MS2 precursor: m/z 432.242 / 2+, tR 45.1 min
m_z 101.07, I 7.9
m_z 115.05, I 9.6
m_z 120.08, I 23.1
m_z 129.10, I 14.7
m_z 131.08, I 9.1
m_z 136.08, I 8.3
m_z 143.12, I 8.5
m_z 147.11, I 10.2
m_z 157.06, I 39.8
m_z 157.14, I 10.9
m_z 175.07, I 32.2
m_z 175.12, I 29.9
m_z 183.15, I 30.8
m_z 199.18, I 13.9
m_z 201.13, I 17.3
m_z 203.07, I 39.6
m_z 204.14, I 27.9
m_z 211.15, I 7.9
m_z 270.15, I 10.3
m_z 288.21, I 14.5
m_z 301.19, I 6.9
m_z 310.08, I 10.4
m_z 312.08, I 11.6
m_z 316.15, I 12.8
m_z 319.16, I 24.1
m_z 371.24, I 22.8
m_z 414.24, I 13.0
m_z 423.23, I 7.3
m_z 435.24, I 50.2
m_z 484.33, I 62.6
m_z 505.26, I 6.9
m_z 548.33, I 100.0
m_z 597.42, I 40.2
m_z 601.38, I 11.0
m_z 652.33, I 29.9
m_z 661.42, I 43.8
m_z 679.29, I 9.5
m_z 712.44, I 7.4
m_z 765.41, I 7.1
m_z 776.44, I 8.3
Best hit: SDILM[+15.9949]LR
Est. probability: 99%
Other contenders: none
Molecular formula: C36H66N10O12S
Theoretical neutral mass: 862.4582 Da
Stretches of unproven order: none
Peak identities:
ion	m/z
a(2)	175.07
y(1)	175.12
b(2)	203.07
y(2)	288.21
b(3)	316.15
y(3)-CH4SO	371.24
y(3)	435.24
y(4)-CH4SO	484.33
y(4)	548.33
y(5)-CH4SO	597.42
y(5)	661.42
y(6)-CH4SO	712.44
y(6)	776.44

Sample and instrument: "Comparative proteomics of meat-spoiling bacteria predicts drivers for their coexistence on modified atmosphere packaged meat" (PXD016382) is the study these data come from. Sample conditions: material: bacterial cells; medium: meat simulation medium; time: exponential growth phase. The proteins had been digested by trypsin. Instrument: Q Exactive HF-X, HCD.